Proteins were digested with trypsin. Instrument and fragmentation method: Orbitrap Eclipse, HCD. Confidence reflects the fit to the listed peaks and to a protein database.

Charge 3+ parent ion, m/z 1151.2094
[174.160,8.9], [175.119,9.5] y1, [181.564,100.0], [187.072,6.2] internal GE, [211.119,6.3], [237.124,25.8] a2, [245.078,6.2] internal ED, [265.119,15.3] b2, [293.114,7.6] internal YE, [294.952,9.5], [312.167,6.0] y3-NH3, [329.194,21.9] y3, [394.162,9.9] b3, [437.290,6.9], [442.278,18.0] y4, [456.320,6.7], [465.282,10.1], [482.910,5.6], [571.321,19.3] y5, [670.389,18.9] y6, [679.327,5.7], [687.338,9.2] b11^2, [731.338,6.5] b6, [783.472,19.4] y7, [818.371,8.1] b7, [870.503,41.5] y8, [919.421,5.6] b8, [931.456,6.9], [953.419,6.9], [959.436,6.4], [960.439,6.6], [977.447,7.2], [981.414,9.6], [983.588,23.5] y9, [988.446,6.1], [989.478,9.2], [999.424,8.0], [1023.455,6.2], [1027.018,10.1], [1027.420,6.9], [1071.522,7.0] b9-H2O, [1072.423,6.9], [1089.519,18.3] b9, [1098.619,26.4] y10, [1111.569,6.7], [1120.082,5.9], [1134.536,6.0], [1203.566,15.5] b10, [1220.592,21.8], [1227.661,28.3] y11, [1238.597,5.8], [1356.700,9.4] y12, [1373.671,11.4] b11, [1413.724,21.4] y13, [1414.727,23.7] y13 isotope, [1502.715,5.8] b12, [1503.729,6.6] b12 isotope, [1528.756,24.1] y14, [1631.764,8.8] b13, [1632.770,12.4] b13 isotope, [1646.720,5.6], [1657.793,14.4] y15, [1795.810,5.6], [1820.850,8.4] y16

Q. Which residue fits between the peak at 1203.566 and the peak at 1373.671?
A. The distance between the peaks is 170.105, which fits the residue mass of lysine (K) with acetylation, 170.106.

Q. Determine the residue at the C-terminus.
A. Arginine, symbol R.

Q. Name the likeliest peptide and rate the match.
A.
* TYEISHSTK[+42.0106]NK[+42.0106]EEYEDGEEDISLVEIGPR 90%